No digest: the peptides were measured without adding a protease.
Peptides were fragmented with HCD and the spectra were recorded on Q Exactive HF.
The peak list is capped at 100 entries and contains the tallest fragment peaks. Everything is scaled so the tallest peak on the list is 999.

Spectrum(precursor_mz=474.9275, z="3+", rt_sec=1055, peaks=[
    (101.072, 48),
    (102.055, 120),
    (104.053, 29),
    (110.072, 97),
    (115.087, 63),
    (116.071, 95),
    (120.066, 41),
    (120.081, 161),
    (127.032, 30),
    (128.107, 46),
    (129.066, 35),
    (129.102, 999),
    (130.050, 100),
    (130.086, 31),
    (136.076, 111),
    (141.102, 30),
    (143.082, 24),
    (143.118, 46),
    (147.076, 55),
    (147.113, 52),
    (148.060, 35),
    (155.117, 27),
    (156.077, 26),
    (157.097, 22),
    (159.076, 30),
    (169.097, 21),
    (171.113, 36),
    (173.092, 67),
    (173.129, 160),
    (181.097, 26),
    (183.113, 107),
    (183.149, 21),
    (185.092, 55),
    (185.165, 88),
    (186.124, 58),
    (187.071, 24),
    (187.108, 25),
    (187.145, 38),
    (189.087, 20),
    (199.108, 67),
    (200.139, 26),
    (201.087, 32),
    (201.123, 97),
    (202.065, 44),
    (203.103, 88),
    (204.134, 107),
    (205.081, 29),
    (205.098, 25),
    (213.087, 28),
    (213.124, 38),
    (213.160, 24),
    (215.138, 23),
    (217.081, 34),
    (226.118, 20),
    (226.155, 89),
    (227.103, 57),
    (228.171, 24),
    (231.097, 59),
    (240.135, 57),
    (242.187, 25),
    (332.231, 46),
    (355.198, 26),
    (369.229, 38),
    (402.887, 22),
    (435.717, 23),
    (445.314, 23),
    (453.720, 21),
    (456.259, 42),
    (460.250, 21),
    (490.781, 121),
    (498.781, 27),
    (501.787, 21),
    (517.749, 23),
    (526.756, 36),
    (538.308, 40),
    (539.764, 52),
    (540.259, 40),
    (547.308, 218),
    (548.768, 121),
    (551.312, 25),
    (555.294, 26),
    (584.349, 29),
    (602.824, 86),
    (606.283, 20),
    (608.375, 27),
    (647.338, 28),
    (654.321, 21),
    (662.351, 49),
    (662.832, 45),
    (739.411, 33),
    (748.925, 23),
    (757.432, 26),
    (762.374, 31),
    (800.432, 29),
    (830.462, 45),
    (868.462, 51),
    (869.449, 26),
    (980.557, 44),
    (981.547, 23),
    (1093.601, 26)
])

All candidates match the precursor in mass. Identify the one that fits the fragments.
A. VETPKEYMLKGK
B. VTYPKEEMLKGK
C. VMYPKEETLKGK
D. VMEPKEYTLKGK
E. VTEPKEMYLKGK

VTEPKEMYLKGK, candidate E. Ion types: b and y; matched: 10 for A, 6 for B, 5 for C, 5 for D and 12 for E.

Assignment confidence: secure
Fragment ions:
102.06 → imm E
104.05 → imm M
129.10 → y1-H2O
130.09 → y1-NH3
136.08 → imm Y
147.11 → y1
173.13 → a2
183.11 → b2-H2O
186.12 → y2-H2O
187.11 → y2-NH3
201.12 → b2
204.13 → y2
332.23 → y3
355.20 → int EPK
445.31 → y4
498.78 → y8²⁺
538.31 → y9-H2O²⁺
547.31 → y9²⁺
602.82 → y10-H2O²⁺
608.38 → y5
662.35 → y11²⁺
739.41 → y6
868.46 → y7
1093.60 → y9